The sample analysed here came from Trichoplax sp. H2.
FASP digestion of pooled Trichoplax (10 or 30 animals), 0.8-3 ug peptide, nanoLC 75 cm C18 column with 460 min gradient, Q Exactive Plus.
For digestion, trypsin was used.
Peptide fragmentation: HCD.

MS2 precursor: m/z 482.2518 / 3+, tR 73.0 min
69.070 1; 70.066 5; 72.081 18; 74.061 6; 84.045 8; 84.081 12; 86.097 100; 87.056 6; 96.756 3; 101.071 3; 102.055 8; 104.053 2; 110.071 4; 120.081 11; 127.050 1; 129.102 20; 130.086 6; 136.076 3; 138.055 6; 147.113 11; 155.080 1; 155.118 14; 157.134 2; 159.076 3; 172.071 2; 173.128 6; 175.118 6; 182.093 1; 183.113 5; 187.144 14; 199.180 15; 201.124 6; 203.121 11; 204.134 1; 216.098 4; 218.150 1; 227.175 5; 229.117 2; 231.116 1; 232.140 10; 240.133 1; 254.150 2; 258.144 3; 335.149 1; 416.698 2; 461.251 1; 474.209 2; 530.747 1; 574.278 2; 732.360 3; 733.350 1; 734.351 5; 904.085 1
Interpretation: LLASIDNNGDREK, 0.99
PTMs: none
Formula: C59H101N19O23
Calculated monoisotopic mass: 1443.7318 Da
Precursor mass error: +1.2 ppm
Explained intensity: 62%
Bond coverage: 6 of 12
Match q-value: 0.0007
Neutral mass: 1443.734 Da
Order not shown by the fragments: N7-E12
Assignments: y1(2+) (74.061), imm E-H2O (84.045), imm K-NH3 (84.081), imm L/I (86.097), imm N (87.056), imm E (102.055), y1-H2O (129.102), y1-NH3 (130.086), y1 (147.113), int. AS (159.076), int. NG (172.071), int. SI-CO (173.128), int. SI-H2O (183.113), a2 (199.180), int. SI (201.124), b2 (227.175), int. ID (229.117), y2-H2O (258.144), y7(2+) (416.698), y8(2+) (474.209), y9(2+) (530.747), y10(2+) (574.278)